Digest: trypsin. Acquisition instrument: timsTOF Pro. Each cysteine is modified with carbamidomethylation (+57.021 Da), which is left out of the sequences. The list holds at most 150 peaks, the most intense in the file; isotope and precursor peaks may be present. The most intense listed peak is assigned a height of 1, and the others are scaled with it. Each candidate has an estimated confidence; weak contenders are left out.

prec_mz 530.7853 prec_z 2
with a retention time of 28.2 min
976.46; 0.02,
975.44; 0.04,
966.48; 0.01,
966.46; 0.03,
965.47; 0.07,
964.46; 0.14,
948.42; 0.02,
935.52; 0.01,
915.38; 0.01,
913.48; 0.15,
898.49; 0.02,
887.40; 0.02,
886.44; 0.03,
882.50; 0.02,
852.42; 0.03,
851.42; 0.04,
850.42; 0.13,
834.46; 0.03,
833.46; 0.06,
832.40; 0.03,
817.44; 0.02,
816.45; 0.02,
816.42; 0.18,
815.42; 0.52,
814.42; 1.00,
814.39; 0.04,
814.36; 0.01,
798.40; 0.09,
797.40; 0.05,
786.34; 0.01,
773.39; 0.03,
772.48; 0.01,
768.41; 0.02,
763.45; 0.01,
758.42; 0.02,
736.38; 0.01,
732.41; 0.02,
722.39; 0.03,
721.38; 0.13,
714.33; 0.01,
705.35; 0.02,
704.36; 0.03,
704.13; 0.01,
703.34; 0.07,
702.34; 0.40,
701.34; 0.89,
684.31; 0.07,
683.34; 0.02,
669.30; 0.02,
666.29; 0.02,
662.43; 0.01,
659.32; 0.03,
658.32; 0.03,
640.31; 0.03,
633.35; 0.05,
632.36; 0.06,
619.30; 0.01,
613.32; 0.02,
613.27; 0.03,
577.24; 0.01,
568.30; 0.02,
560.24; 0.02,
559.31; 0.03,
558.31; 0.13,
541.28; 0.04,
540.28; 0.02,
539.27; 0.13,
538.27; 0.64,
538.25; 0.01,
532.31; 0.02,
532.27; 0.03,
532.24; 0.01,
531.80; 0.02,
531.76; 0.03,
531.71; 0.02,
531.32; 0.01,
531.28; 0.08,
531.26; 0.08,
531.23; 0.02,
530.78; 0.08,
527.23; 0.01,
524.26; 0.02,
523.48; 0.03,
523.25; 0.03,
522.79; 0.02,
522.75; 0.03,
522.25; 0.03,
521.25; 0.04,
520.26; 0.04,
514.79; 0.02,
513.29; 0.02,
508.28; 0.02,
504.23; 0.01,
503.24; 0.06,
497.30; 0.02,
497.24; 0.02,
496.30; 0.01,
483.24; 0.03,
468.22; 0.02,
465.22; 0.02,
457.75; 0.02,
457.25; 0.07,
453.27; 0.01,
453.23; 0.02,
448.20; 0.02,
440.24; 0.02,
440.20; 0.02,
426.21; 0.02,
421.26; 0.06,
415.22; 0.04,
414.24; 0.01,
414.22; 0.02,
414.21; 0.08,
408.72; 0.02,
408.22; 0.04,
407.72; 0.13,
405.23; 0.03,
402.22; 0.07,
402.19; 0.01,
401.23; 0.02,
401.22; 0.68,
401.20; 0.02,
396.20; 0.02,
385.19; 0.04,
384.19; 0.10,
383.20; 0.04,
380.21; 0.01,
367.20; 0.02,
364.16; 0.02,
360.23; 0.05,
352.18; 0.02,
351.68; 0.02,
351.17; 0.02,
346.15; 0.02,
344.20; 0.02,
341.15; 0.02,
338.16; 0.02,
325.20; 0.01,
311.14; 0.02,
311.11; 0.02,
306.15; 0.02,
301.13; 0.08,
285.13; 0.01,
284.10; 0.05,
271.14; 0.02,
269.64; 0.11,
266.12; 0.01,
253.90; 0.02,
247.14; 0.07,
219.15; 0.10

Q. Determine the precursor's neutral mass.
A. The expression (m/z − 1.00728) × 2 evaluates to 1059.556 Da.

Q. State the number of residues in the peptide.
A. The peptide is 8 residues long.

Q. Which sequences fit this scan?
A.
* FVLYHPER - 0.99

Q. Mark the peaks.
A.
401.22: y3
538.27: y4
269.64: y4 2+
701.34: y5
351.17: y5 2+
814.42: y6
407.72: y6 2+
913.48: y7
457.25: y7 2+
247.14: b2
360.23: b3
886.44: b7
383.20: y3-H2O
384.19: y3-NH3
520.26: y4-H2O
521.25: y4-NH3
683.34: y5-H2O
684.31: y5-NH3
797.40: y6-NH3
219.15: a2
530.78: precursor 2+
301.13: int YH
346.15: int HPE-H2O
364.16: int HPE
414.21: int LYH
513.29: int VLYH
385.19: y3-NH3 isotope
402.22: y3 isotope
408.22: y6 2+ isotope
408.72: y6 2+ 2nd isotope
457.75: y7 2+ isotope
531.28: precursor 2+ isotope
539.27: y4 isotope
702.34: y5 isotope
703.34: y5 2nd isotope
815.42: y6 isotope
816.42: y6 2nd isotope
817.44: y6 3rd isotope